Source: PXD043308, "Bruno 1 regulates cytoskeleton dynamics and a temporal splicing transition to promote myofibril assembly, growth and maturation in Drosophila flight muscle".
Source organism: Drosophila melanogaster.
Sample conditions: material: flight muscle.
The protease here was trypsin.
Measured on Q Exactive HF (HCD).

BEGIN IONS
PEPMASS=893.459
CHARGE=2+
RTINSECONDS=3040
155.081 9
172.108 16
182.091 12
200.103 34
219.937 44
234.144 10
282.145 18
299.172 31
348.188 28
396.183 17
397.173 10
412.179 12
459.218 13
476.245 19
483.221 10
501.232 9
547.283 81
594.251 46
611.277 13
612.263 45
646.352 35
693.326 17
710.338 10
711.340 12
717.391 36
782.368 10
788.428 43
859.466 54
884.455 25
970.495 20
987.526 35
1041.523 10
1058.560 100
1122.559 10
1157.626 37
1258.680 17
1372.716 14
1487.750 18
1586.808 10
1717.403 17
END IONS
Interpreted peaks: {"y2": 234.144, "y3": 348.188, "y4": 476.245, "y5": 547.283, "y6": 646.352, "y7": 717.391, "y8": 788.428, "y9": 859.466, "y10": 987.526, "y11": 1058.560, "y12": 1157.626, "y13": 1258.680, "y14": 1372.716, "y15": 1487.750, "y16": 1586.808, "b2": 200.103, "b3": 299.172, "y4-NH3": 459.218, "y10-NH3": 970.495, "y11-NH3": 1041.523, "b2-H2O": 182.091, "b3-NH3": 282.145, "b4-H2O": 396.183, "b4-NH3": 397.173, "b6-H2O": 611.277, "b6-NH3": 612.263, "b7-H2O": 710.338, "b7-NH3": 711.340, "b8-NH3": 782.368, "b12-H2O": 1122.559, "a2": 172.108, "prec-H2O^2": 884.455}
What it could be:
1) QAVDNTVAQAAAVAQNSK: secure
Elemental formula: C73H124N24O28
Explained intensity: 84%
Cleavages seen: 15 of 17
Order not fixed by the main ion series: Q1-A2, S17-K18